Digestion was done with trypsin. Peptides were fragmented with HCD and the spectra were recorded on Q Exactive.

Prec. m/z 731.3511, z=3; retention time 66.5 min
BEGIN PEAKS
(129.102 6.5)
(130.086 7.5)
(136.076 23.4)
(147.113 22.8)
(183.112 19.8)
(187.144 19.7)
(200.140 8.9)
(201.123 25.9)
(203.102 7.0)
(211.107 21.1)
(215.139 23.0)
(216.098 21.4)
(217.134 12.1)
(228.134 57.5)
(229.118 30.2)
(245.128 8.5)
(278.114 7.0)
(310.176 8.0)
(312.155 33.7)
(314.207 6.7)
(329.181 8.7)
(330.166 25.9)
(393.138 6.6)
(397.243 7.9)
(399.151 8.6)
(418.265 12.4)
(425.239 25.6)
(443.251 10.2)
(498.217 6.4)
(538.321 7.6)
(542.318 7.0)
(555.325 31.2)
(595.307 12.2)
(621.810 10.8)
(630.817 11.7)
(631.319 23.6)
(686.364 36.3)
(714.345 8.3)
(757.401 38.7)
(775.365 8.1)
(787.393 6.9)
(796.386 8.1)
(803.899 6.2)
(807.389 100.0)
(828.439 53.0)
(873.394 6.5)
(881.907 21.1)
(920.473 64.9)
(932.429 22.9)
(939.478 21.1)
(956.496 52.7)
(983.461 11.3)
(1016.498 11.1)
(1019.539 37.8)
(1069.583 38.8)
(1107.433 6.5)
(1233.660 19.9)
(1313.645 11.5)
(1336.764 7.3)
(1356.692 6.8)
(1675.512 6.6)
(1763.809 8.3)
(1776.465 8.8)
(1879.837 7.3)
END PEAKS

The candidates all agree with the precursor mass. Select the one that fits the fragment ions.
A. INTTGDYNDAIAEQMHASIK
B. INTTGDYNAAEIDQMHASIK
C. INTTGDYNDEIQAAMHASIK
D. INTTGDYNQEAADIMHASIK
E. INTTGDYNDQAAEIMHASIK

C
Series b and y, matched ions: 10 for A, 11 for B, 14 for C, 10 for D and 10 for E.

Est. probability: 99%
Ions assigned: 147.113 -> y1, 418.265 -> y4, 555.325 -> y5, 686.364 -> y6, 757.401 -> y7, 828.439 -> y8, 956.496 -> y9, 1069.583 -> y10, 1313.645 -> y12, 714.345 -> y13(2+), 881.907 -> y16(2+), 932.429 -> y17(2+), 228.134 -> b2, 329.181 -> b3, 129.102 -> y1-18, 130.086 -> y1-17, 201.123 -> y4-17(2+), 939.478 -> y9-17, 873.394 -> y16-17(2+), 211.107 -> b2-17, 312.155 -> b3-17, 200.140 -> a2, 203.102 -> internal TT, 216.098 -> internal NT, 278.114 -> internal YN, 393.138 -> internal DYN, 136.076 -> Y immonium